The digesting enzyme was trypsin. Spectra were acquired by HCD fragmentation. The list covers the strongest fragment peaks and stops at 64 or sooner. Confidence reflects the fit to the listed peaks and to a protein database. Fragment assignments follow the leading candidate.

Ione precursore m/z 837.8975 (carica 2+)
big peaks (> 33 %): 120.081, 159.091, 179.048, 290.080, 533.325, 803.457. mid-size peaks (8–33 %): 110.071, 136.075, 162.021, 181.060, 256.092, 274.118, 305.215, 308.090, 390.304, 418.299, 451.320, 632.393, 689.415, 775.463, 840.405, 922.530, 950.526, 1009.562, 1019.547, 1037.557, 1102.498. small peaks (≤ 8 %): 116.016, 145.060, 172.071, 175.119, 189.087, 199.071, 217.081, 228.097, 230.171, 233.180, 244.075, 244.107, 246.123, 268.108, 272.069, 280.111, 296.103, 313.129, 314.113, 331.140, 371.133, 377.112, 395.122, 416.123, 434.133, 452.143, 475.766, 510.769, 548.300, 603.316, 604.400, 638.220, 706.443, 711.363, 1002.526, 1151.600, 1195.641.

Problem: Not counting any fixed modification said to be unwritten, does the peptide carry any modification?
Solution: The answer is yes: a TMTpro tag on the N-terminus and carbamidomethylation on C12.

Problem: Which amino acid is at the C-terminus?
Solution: C (cysteine).

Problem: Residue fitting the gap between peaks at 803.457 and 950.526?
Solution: A gap of 147.069 fits phenylalanine (F), residue mass 147.068.

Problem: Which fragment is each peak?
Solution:
mz,ion
179.048,y1
803.457,b5
159.091,Imm-W
533.325,b2
120.081,Imm-F
290.080,y2-H2O
1019.547,b7-H2O
632.393,b3
950.526,b6
1037.557,b7
689.415,b4
418.299,b1
922.530,a6
775.463,a5
308.090,y2
305.215,tag ion
390.304,a1
274.118,SW internal
1009.562,a7
331.140,SWG internal
434.133,y4-H2O
217.081,SE internal
246.123,SW-CO internal
244.107,WG internal
395.122,y3
452.143,y4
604.400,a3
199.071,SE-H2O internal
313.129,SWG-H2O internal
189.087,SE-CO internal
172.071,GN internal
638.220,y5
377.112,y3-H2O
145.060,GS internal

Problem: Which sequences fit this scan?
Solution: [TMTpro]-LDVGNFSWGSEC[Carbamidomethyl] (confidence 90%)

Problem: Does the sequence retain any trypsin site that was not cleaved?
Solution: It has none.